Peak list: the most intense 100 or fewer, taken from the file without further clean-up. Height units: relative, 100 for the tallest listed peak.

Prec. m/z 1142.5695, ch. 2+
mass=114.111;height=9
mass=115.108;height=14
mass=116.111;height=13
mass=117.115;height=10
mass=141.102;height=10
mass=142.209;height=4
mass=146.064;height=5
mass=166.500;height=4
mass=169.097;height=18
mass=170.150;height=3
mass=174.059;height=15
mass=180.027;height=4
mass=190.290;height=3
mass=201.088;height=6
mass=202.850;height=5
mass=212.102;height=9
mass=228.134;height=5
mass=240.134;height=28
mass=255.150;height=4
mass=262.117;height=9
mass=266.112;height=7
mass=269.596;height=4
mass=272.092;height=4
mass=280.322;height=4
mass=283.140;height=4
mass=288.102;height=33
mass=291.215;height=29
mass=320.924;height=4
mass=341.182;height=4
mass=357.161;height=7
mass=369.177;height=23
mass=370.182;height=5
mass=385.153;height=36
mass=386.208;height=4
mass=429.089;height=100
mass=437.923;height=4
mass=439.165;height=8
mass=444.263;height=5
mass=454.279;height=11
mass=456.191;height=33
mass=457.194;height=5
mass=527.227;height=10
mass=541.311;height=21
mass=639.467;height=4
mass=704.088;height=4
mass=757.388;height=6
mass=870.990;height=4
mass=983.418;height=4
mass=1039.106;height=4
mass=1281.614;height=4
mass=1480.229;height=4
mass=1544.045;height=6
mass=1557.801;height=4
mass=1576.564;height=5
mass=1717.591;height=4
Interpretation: (+42.01)-MNPAAEAEFNILLATDSYK(+144.10), 99%
Modified residues: acetylation on the N-terminus and an iTRAQ 4-plex tag on K19; Formula: C99[13C]3H158N23[15N]O33S; Theoretical neutral mass: 2283.1215 Da; Precursor mass error: +1.3 ppm; Share of listed intensity explained: 64%; Cleavages seen: 9 of 18; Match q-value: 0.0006; From protein: Nicotinamide phosphoribosyltransferase (NAMPT, P43490); Protein's organism: Homo sapiens; Precursor neutral mass: 2283.124 Da; Residues the ladder does not order: E6-A14, T15-D16
Assigned peaks: 114.111 -> reporter ion | 115.108 -> reporter ion | 116.111 -> reporter ion | 117.115 -> reporter ion | 141.102 -> int(PA-CO) | 146.064 -> a1 | 169.097 -> int(PA) | 174.059 -> b1 | 201.088 -> int(AE) | 212.102 -> int(NP) | 228.134 -> int(NI) | 240.134 -> int(PAA) | 262.117 -> int(FN) | 283.140 -> int(NPA) | 288.102 -> b2 | 291.215 -> y1 | 357.161 -> a3 | 369.177 -> int(PAAE) | 370.182 -> int(PAAE) isotope | 385.153 -> b3 | 439.165 -> b4-NH3 | 454.279 -> y2 | 456.191 -> b4 | 457.194 -> b4 isotope | 527.227 -> b5 | 541.311 -> y3 | 757.388 -> y5

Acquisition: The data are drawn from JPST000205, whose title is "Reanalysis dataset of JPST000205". The specimen is from Homo sapiens. Conditions of this sample: strain: HCT116; material: cells; health: colorectal cancer; itraq mix: metastatic clone (116, 117) vs non-metastatic parent clone (114, 115). Proteins were subjected to digestion with trypsin. Mass spectrometer used: LTQ Orbitrap Velos.